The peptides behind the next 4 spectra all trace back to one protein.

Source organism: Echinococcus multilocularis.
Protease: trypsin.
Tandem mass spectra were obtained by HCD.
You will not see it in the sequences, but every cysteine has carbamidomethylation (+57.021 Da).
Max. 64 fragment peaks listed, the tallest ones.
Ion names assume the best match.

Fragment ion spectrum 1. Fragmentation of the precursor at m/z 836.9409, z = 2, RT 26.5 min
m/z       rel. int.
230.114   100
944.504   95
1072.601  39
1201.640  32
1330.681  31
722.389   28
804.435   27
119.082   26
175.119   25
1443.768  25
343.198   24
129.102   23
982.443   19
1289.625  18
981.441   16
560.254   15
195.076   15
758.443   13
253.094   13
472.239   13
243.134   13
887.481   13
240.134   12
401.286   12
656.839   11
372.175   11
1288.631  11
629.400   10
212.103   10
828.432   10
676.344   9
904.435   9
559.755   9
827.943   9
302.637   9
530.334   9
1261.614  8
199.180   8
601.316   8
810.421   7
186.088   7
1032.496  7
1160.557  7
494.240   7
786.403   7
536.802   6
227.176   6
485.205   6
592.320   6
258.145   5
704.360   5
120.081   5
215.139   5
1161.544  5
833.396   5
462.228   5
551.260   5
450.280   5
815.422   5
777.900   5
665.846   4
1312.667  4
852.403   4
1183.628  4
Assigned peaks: 175.12 [y1 +R]; 401.29 [y3 +LI]; 530.33 [y4 +E]; 629.40 [y5 +V]; 758.44 [y6 +E]; 887.48 [y7 +E]; 944.50 [y8 +G]; 1072.60 [y9 +K]; 536.80 [y9^2+]; 1201.64 [y10 +E]; 1330.68 [y11 +E]; 665.85 [y11^2+]; 1443.77 [y12 +L]; 722.39 [y12^2+]; 230.11 [b2 +TQ]; 343.20 [b3 +L]; 472.24 [b4 +E]; 786.40 [b7 +EKG]; 1183.63 [y10-18]; 592.32 [y10-18^2+]; 1312.67 [y11-18]; 656.84 [y11-18^2+]; 777.90 [y13-17^2+]; 212.10 [b2-18]; 827.94 [precursor-18^2+]; 828.43 [precursor-17^2+]; 199.18 [int LI-28]; 215.14 [int LE-28]; 227.18 [int LI]; 240.13 [int EK-18]; 243.13 [int LE]; 258.15 [int EK]; 372.18 [int LEE]
Proposed peptide: TQLEEKGEEVELIR
Match confidence: confident

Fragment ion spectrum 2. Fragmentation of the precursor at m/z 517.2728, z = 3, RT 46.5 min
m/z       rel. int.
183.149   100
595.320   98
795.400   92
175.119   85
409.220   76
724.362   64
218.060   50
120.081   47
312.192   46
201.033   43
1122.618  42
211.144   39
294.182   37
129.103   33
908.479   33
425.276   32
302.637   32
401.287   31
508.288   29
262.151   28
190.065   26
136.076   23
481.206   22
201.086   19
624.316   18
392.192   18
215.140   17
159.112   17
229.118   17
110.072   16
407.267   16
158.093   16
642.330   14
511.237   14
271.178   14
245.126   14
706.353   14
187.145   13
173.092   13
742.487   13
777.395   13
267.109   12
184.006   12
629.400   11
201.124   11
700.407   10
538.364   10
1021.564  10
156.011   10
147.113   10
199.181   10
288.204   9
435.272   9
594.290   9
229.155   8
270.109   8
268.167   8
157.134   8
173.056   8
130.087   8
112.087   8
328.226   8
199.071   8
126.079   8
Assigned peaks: 175.12 [y1 +R]; 262.15 [y2 +S]; 409.22 [y3 +F]; 508.29 [y4 +V]; 595.32 [y5 +S]; 724.36 [y6 +E]; 795.40 [y7 +A]; 908.48 [y8 +I]; 1021.56 [y9 +L]; 1122.62 [y10 +T]; 218.06 [b2 +GC]; 642.33 [b6]; 158.09 [y1-17]; 245.13 [y2-17]; 392.19 [y3-17]; 706.35 [y6-18]; 777.40 [y7-18]; 511.24 [b5-18]; 624.32 [b6-18]; 190.07 [a2]; 173.09 [int AE-28]; 183.15 [int PI-28]; 187.15 [int IT-28]; 201.09 [int AE]; 211.14 [int PI]; 215.14 [int IT]; 294.18 [int PIT-18]; 312.19 [int PIT]; 328.23 [int ITL]; 425.28 [int PITL]; 538.36 [int PITLI]; 112.09 [imm. R-17]; 120.08 [imm. F]
Proposed peptide: GCPITLIAESVFSR
Match confidence: confident

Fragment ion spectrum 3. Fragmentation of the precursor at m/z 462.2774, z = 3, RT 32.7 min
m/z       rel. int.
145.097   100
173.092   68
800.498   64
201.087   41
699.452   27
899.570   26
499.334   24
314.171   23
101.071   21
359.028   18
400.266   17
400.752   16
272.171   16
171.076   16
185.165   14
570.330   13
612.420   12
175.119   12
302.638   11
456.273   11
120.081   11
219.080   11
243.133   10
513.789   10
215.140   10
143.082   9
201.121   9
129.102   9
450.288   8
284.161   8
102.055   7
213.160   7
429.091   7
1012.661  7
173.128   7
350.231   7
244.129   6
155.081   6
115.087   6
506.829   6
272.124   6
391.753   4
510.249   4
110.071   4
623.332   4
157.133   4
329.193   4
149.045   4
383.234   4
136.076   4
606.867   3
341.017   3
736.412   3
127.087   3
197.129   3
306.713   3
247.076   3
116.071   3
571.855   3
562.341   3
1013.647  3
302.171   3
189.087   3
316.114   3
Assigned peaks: 175.12 [y1 +R]; 272.17 [y2 +P]; 400.27 [y3 +K]; 499.33 [y4 +V]; 612.42 [y5 +L]; 306.71 [y5^2+]; 699.45 [y6 +S]; 350.23 [y6^2+]; 800.50 [y7 +T]; 400.75 [y7^2+]; 899.57 [y8 +V]; 450.29 [y8^2+]; 1012.66 [y9 +L]; 506.83 [y9^2+]; 606.87 [y11^2+ +AE]; 173.09 [b2 +TA]; 244.13 [b3 +A]; 562.34 [y10-18^2+]; 155.08 [b2-18]; 145.10 [a2]; 456.27 [precursor-18^3+]; 115.09 [int AA-28]; 143.08 [int AA]; 171.08 [int TS-18]; 185.17 [int LV-28]; 189.09 [int TS]; 201.09 [int AE]; 213.16 [int LV]; 215.14 [int EL-28]; 243.13 [int EL]; 272.12 [int AAE]; 284.16 [int TSL-18]; 302.17 [int TSL]; 314.17 [int AEL]; 102.06 [imm. E]
Proposed peptide: TAAELVTSLVKPR
Match confidence: confident

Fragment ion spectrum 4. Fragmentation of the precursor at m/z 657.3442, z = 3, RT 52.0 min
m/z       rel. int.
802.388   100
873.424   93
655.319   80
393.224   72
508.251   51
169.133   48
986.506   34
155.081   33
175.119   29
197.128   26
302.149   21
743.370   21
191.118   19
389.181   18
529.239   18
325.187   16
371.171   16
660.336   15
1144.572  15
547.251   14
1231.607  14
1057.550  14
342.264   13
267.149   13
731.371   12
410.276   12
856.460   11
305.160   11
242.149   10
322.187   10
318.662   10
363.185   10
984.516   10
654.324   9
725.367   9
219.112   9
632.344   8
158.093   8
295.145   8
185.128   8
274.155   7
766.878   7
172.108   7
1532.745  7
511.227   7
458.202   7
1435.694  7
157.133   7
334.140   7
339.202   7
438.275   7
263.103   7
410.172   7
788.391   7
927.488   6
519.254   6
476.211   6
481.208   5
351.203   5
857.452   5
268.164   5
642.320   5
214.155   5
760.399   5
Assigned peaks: 175.12 [y1 +R]; 322.19 [y2 +F]; 393.22 [y3 +A]; 508.25 [y4 +D]; 655.32 [y5 +F]; 802.39 [y6 +F]; 873.42 [y7 +A]; 986.51 [y8 +L]; 1057.55 [y9 +A]; 1144.57 [y10 +S]; 1231.61 [y11 +S]; 1435.69 [y13 +GF]; 1532.75 [y14 +P]; 766.88 [y14^2+]; 242.15 [b3 +AGI]; 339.20 [b4 +P]; 438.28 [b5 +V]; 984.52 [b11]; 158.09 [y1-17]; 305.16 [y2-17]; 214.16 [a3]; 410.28 [a5]; 155.08 [int PG]; 157.13 [int AL-28]; 169.13 [int PV-28]; 185.13 [int AL]; 191.12 [int AF-28]; 197.13 [int PV]; 219.11 [int AF]; 263.10 [int FD]; 267.15 [int FF-28]; 268.16 [int GIP]; 295.15 [int FF]; 302.15 [int PGF]; 334.14 [int FDA]; 351.20 [int PVPG]; 389.18 [int PGFS]; 410.17 [int FFD]; 476.21 [int PGFSS]; 481.21 [int AFFD]; 547.25 [int PGFSSA]
Proposed peptide: AGIPVPGFSSALAFFDAFR
Match confidence: confident

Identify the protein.
6-phosphogluconate dehydrogenase, decarboxylating (EmuJ_000846400, A0A068Y8L0).

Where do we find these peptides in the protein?
TAAELVTSLVKPR (59-71), GCPITLIAESVFSR (277-290), TQLEEKGEEVELIR (321-334), AGIPVPGFSSALAFFDAFR (426-444).

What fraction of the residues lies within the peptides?
The peptides cover 60 of the 493 residues, i.e. 12%.